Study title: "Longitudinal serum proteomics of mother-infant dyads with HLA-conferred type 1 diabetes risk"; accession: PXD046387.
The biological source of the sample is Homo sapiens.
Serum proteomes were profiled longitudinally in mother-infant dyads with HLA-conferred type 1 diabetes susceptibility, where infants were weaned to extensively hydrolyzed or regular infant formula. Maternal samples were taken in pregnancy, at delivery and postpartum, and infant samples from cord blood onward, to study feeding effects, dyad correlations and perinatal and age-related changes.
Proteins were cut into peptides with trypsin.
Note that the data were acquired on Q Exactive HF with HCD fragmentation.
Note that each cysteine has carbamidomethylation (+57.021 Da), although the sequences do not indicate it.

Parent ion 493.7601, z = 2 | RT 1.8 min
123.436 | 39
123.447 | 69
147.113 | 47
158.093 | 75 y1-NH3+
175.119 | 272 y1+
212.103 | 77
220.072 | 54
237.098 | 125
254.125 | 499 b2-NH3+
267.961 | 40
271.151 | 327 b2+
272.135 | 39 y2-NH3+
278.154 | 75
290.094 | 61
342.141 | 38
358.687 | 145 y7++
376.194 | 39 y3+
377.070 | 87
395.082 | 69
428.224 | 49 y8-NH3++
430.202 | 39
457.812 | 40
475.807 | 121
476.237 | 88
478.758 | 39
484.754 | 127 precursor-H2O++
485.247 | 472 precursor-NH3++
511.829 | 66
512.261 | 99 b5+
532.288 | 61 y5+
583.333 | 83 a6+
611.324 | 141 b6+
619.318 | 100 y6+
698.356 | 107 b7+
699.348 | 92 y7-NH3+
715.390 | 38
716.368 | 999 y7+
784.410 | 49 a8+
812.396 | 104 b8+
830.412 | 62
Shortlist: {"NRPSGVSNR": "99%"}
Mods: none
Mass error: +0.3 ppm
Matched intensity: 75%
Bonds covered: 7 of 8
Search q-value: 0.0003
Protein match: Immunoglobulin lambda variable 2-14 (IGLV2-14, P01704)
Protein positions: 74-82
Species: Homo sapiens
Termini: one end was not made by the enzyme
Order taken from the database: N1-R2